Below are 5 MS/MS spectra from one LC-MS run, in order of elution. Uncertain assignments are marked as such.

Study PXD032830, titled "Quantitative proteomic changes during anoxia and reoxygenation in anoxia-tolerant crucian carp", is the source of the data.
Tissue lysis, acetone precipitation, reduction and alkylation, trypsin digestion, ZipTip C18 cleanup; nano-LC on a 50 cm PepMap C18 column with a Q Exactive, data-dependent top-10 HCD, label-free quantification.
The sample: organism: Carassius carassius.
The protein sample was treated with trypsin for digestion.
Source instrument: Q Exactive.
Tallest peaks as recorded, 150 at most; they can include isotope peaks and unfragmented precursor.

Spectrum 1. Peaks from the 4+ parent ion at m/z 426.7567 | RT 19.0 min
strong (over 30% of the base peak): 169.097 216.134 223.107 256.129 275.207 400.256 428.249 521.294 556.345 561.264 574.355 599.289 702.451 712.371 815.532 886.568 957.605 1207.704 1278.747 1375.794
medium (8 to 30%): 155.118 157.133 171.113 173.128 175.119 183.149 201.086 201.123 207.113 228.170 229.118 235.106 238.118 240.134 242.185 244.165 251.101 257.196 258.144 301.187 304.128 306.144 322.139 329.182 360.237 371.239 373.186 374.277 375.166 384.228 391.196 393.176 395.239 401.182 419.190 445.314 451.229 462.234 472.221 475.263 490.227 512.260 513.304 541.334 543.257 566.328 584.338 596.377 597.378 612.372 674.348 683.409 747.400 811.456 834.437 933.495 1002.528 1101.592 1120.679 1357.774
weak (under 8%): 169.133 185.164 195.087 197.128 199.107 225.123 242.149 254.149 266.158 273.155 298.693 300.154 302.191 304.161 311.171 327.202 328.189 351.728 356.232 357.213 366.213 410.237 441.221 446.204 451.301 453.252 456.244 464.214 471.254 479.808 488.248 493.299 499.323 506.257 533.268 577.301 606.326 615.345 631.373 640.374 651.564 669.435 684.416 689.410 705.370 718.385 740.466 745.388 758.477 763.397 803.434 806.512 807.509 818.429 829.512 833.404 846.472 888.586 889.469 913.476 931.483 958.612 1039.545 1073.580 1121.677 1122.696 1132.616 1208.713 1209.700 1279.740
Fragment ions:
173.128,a2+
201.123,b2+
238.118,PAS-H2O internal
256.129,PAS internal
257.196,y2-H2O+
275.207,y2+
300.154,EAV internal
304.128,ASY-H2O internal
306.144,YAA internal
311.171,KEA-H2O internal
322.139,ASY internal
329.182,KEA internal
351.728,y6++
374.277,y3+
393.176,ASYA internal
419.190,PASY internal
428.249,KEAV internal
445.314,y4+
490.227,PASYA internal
556.345,y5-H2O+
561.264,PASYAA internal
566.328,b6-H2O+
574.355,y5+
584.338,b6+
702.451,y6+
747.400,b7+
815.532,y7+
818.429,b8+
886.568,y8+
889.469,b9+
957.605,y9+
958.612,y9+ isotope
1120.679,y10+
1121.677,y10+ isotope
1207.704,y11+
1208.713,y11+ isotope
1278.747,y12+
1279.740,y12+ isotope
1357.774,y13-H2O+
1375.794,y13+
Leading candidate: LSKPASYAAIKEAVKK 99%
Residues whose order the peaks leave open: L1-S2
Likely interfering peptide: FGHKPLPVVGPK/3 at m/z 425.92, with y2+ 244.165, y3+ 301.187, y4+ 400.256, y5+ 499.323, y6+ 596.377, y8+ 806.512

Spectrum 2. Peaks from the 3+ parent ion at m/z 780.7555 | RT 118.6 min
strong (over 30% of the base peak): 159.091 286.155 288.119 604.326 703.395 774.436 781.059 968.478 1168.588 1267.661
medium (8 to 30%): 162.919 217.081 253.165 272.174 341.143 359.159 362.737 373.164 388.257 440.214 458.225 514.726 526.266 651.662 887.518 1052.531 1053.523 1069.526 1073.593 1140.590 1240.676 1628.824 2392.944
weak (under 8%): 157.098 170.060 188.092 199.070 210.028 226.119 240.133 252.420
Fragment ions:
159.091,Imm-W
199.070,DT-H2O internal
217.081,DT internal
253.165,b2-NH3+
286.155,VW internal
288.119,ADT internal
388.257,y4+
526.266,b10-H2O++
604.326,y6+
703.395,y7+
774.436,y8+
887.518,y9+
968.478,b9+
1069.526,b10+
1073.593,y10+
1168.588,b11+
1267.661,b12+
Leading candidate: LRTPEQGADTVVWLAVSEAAVK 90%
Residues whose order the peaks leave open: L1-D9, S17-E18, A19-K22

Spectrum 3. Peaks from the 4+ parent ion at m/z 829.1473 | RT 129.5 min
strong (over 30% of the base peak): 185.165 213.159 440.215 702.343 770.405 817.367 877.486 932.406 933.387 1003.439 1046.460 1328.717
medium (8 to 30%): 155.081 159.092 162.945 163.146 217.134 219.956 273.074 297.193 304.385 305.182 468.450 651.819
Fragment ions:
155.081,PG internal
185.165,a2+
213.159,b2+
305.182,y3+
440.215,PGGID internal
702.343,y6+
817.367,y7+
932.406,y8+
1003.439,y9+
Leading candidate: LVLPGGIDTSVHLNESFMNANTADDFYSGTK 60%

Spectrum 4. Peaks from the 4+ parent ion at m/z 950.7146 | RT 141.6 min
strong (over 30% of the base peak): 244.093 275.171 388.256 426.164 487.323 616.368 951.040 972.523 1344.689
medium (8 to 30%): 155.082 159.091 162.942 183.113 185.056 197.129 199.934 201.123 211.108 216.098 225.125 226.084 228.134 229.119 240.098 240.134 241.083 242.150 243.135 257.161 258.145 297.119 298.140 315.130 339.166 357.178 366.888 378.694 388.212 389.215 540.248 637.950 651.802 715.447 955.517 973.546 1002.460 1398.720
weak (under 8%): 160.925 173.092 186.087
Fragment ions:
159.091,Imm-W
173.092,a2+
186.087,AN internal
201.123,EV-CO internal
211.108,EV-H2O internal
216.098,TN internal
225.125,EL-H2O internal
226.084,NE-H2O internal
228.134,IN internal
229.119,EV internal
242.150,LQ internal
243.135,EL internal
244.093,NE internal
257.161,y2-H2O+
258.145,y2-NH3+
275.171,y2+
297.119,b3-H2O+
315.130,b3+
339.166,NEL-H2O internal
357.178,NEL internal
388.256,y3+
426.164,b4-H2O+
487.323,y4+
616.368,y5+
955.517,y8-NH3+
972.523,y8+
1344.689,y12+
Leading candidate: EANELQQWINEKESALTNEEVGSDLEQVEVLQK 85%
Residues whose order the peaks leave open: E1-N3, E4-V21, G22-L25, E26-V28, Q32-K33

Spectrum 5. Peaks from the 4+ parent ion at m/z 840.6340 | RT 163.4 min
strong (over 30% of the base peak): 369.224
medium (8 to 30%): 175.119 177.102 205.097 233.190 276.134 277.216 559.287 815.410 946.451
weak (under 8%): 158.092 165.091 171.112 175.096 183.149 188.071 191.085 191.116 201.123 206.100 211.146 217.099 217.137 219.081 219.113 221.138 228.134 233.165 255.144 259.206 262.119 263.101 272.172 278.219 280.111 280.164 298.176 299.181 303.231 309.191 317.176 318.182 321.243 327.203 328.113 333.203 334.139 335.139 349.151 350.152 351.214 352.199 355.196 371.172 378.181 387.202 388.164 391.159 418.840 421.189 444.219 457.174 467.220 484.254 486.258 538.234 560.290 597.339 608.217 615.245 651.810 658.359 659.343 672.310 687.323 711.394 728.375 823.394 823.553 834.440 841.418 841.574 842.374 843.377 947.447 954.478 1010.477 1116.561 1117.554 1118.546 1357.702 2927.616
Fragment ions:
158.092,y1-NH3+
171.112,IG internal
175.119,y1+
177.102,a2+
191.085,MS-CO internal
205.097,b2+
206.100,b2+ isotope
219.081,MS internal
219.113,FA internal
228.134,NL internal
255.144,y2-NH3+
262.119,NF internal
263.101,FD internal
272.172,y2+
276.134,b3+
318.182,FIG internal
334.139,AFD internal
351.214,y3-H2O+
352.199,y3-NH3+
369.224,y3+
388.164,NLC[Carbamidomethyl] internal
421.189,LC[Carbamidomethyl]F internal
484.254,y4+
538.234,b5+
597.339,y5+
728.375,y6+
815.410,y7+
946.451,y8+
947.447,y8+ isotope
1116.561,y10+
Leading candidate: GFAFDTEDVNFHTDNLC[Carbamidomethyl]FIGLMSMIDPPR 90%
Residues whose order the peaks leave open: G1-F2, F4-D5, T6-I19, G20-L21